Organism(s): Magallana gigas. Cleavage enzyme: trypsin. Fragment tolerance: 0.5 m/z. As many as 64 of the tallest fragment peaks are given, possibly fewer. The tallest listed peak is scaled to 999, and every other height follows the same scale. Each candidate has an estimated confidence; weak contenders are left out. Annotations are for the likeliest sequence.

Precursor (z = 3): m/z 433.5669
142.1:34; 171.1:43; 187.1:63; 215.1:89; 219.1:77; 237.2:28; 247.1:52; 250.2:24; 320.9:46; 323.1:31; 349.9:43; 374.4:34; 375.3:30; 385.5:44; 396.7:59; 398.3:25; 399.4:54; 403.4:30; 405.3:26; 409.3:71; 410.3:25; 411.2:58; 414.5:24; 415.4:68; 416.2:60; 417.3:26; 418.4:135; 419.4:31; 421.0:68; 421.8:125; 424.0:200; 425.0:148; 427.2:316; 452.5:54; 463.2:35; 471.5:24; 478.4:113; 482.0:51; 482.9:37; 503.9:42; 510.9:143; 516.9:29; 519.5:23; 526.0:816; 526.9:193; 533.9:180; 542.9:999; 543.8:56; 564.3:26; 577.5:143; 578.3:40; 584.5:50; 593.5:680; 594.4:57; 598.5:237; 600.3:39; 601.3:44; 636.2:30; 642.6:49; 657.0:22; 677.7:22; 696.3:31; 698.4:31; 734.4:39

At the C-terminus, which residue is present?
It is arginine (R).

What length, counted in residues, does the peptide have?
Residue count: 11.

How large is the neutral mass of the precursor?
1297.679 Da, which is the difference m/z − 1.00728 multiplied by 3.

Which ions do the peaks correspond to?
187.1 is a2, 215.1 is b2, 478.4 is y8++, 533.9 is y9-H2O++, 542.9 is y9++, 593.5 is y10++, 601.3 is b6, 698.4 is y5

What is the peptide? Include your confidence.
ITESAVSWIHR
How sure: 0.95
Other candidates: none